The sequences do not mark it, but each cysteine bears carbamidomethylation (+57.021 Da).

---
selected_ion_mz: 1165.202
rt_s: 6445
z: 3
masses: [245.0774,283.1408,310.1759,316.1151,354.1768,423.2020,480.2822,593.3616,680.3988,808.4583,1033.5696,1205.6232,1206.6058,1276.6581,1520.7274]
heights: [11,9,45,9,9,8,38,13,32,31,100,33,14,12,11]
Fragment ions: [(310.1759, "y2 +YK"), (480.2822, "y4 +GI"), (593.3616, "y5 +I"), (680.3988, "y6 +S"), (808.4583, "y8 +GA"), (1033.5696, "y10 +PQ"), (1205.6232, "y12 +GD"), (1276.6581, "y13 +A"), (1520.7274, "y15 +DE"), (245.0774, "int DE"), (283.1408, "int PQG"), (316.1151, "int DEA"), (354.1768, "int PQGA")]
Sequence: IINDGGVADYDGYSGDITFDEAGDPQGASIGIYK
Probability correct: 90%
Elemental formula: C153H225N37O57
Calculated monoisotopic mass: 3492.5845 Da
Intensity explained: 94%
Bonds covered: 9 of 33
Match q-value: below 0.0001
Observed mass: 3492.584 Da

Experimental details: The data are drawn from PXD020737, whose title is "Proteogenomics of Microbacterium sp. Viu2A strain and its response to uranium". The origin of the sample is Microbacterium sp. Experimental condition: strain: Viu2A. Protein digestion was performed with trypsin. What were the spectra measured on? Q Exactive HF.